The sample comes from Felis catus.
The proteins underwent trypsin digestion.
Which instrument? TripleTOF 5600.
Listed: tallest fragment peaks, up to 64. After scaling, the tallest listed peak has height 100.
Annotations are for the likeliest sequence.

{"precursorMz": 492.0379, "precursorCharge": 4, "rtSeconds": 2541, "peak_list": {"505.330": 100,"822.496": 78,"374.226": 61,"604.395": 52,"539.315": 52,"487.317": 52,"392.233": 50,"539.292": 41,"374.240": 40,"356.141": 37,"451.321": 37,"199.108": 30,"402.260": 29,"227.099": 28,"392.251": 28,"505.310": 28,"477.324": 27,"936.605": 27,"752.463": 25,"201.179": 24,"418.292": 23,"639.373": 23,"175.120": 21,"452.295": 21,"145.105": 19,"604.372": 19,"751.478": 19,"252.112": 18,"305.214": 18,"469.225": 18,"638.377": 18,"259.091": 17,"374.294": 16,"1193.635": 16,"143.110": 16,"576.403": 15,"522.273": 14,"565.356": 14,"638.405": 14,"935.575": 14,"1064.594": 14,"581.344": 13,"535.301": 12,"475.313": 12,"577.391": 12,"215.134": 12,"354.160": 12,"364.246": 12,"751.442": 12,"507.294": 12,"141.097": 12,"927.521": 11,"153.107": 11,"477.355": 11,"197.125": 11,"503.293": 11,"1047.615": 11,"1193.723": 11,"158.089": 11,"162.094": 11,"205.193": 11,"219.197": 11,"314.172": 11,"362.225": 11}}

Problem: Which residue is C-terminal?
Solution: Arginine (R)

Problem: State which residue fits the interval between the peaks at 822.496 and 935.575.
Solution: The match is leucine or isoleucine (L/I): gap 113.079, residue mass 113.084.

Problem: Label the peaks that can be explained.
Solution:
175.120	y1+ +R
539.315	y4+ +HNL
638.377	y5+ +V
822.496	y7+ +AL
935.575	y8+ +L
392.251	b1+ +[+304.2054]-S
505.330	b2+ +L
604.395	b3+ +V
522.273	y4-NH3+
1047.615	y9-NH3+
487.317	b2-H2O+
364.246	a1+
477.324	a2+
576.403	a3+
314.172	int ELA
305.214	tag ion

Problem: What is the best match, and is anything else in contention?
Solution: {"[+304.2054]-SLVAPEELALVHNLR": "very strong"}

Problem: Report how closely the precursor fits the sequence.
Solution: Error -6.9 ppm vs. calculated m/z 492.0413.